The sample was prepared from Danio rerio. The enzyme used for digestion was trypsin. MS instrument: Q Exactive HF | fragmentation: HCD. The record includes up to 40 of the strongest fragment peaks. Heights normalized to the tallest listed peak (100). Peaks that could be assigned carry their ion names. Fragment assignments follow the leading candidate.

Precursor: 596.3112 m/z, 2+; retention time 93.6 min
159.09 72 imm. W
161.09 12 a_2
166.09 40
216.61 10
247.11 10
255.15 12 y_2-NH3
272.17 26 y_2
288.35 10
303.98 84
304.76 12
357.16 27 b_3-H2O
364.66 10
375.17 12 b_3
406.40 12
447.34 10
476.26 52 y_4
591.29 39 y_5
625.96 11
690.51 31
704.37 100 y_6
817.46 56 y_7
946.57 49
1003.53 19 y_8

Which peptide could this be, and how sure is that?
1) TSWLLDGFPR - 0.99

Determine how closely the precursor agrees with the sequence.
The theoretical m/z is 596.3115, which gives an error of -0.5 ppm.

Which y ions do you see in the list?
y2, y4, y5, y6, y7 and y8.

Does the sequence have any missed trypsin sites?
The peptide contains none.